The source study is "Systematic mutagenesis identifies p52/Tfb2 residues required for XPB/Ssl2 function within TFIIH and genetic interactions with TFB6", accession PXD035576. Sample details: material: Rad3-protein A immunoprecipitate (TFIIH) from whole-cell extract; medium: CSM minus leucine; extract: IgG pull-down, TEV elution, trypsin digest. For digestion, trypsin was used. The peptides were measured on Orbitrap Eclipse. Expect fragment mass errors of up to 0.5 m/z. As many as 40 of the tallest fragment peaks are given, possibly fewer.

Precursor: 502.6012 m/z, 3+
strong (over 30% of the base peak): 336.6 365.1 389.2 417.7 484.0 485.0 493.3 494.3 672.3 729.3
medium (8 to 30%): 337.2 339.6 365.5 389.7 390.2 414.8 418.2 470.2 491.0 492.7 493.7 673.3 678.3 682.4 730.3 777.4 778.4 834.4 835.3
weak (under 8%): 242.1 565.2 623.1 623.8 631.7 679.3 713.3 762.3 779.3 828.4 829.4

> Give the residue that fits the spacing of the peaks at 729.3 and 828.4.
Difference 99.1, in line with valine (V) (residue mass 99.1).

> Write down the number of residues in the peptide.
14 amino acid residues.

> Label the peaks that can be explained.
242.1 y2-H2O | 336.6 y7++ | 339.6 b5++ | 365.1 y8++ | 389.2 b6++ | 414.8 y9++ | 417.7 b7++ | 418.2 b3 | 565.2 b4 | 623.8 b12++ | 672.3 y7 | 673.3 y7 isotope | 678.3 b5 | 679.3 b5 isotope | 729.3 y8 | 730.3 y8 isotope | 777.4 b6 | 778.4 b6 isotope | 828.4 y9 | 829.4 y9 isotope | 834.4 b7 | 835.3 b7 isotope

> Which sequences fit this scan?
RFNM(ox)IVGPGGSNIK (99%)

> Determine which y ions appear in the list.
y7, y8 and y9.

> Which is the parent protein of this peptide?
Protein SCP160 (SCP160, P06105), residues 1164 to 1177.

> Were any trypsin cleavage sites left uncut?
Yes, 1: after R1.